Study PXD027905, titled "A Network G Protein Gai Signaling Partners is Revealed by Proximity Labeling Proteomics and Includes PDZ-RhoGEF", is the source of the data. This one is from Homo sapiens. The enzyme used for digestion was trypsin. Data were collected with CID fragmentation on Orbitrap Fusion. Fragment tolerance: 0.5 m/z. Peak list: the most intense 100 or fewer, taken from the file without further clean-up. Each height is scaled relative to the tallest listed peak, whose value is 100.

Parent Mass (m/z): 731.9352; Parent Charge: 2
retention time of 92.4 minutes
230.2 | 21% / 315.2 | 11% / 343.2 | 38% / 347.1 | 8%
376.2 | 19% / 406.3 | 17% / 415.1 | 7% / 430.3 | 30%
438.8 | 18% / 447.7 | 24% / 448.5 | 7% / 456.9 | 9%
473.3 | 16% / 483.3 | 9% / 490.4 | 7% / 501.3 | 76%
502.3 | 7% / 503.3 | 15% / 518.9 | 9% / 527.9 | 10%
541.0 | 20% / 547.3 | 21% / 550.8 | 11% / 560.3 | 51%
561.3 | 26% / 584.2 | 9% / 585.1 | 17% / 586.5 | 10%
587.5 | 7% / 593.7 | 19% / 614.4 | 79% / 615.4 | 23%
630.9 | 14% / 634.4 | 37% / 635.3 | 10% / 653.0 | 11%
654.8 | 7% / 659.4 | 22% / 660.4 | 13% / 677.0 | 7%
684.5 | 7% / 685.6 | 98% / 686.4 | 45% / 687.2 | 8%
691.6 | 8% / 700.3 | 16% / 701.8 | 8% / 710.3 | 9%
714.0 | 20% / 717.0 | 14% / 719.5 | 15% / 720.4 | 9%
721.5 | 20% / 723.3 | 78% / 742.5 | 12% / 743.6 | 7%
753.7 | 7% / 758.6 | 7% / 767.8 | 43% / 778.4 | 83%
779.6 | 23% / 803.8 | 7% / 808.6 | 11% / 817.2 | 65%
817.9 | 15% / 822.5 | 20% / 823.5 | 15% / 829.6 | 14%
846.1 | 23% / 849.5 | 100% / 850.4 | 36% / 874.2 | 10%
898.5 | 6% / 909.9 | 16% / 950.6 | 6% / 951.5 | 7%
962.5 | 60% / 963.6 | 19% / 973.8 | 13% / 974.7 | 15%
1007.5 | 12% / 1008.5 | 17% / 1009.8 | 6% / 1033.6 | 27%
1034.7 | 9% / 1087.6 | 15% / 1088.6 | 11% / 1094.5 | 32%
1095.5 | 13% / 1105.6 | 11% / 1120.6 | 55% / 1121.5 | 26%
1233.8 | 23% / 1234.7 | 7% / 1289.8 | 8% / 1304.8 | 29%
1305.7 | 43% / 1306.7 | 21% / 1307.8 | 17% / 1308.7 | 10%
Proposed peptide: [TMT6plex]-LSAIAGSSGNK[TMT6plex] (prob. 99%)
PTMs: a TMT 6/10/11-plex tag on the N-terminus and a TMT 6/10/11-plex tag on K11
Calculated mass: 1461.8557 Da
Share of listed intensity explained: 46%
Cleavages seen: 10 of 10
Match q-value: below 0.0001
Taxon: Homo sapiens
Matched peaks: 376.2 = y1, 490.4 = y2, 547.3 = y3, 634.4 = y4, 721.5 = y5, 778.4 = y6, 849.5 = y7, 962.5 = y8, 1033.6 = y9, 1120.6 = y10, 343.2 = b1, 430.3 = b2, 501.3 = b3, 614.4 = b4, 742.5 = b6, 829.6 = b7, 1087.6 = b10, 483.3 = b3-H2O, 898.5 = b8-H2O, 315.2 = a1, 586.5 = a4, 473.3 = a3 or y2-NH3, 723.3 = precursor-H2O²⁺, 502.3 = b3 M+1, 615.4 = b4 M+1, 635.3 = y4 M+1, 743.6 = b6 M+1, 779.6 = y6 M+1, 850.4 = y7 M+1, 963.6 = y8 M+1, 1034.7 = y9 M+1, 1088.6 = b10 M+1, 1121.5 = y10 M+1